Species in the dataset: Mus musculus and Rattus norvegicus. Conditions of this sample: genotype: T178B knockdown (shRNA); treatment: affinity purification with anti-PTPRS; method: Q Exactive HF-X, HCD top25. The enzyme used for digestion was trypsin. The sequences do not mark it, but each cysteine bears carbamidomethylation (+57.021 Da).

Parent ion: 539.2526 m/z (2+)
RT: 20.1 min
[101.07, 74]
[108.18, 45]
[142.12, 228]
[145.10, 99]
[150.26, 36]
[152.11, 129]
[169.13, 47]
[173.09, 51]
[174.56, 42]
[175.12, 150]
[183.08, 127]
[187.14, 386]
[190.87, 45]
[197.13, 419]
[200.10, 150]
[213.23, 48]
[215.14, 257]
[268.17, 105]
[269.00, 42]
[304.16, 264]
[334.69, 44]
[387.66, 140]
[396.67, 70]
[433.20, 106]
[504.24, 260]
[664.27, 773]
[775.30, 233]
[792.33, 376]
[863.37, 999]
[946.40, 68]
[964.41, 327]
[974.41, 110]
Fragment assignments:
- immonium Q, 101.07
- internal TA-CO, 145.10
- internal TA, 173.09
- y1, 175.12
- a2, 187.14
- b2-H2O, 197.13
- internal AQ, 200.10
- b2, 215.14
- b3-H2O, 268.17
- y2, 304.16
- y6-H2O^2+, 387.66
- y6^2+, 396.67
- y3, 433.20
- y4, 504.24
- y5, 664.27
- y6-NH3, 775.30
- y6, 792.33
- y7, 863.37
- y8-H2O, 946.40
- y8, 964.41
Best match: LTAQCAEER
Posterior probability: 99%
Modified residues: only the fixed ones | Calculated mass: 1076.4921 Da | Bonds covered: 8 of 8 | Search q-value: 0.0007 | Observed mass: 1076.491 Da | Residues the ladder does not order: none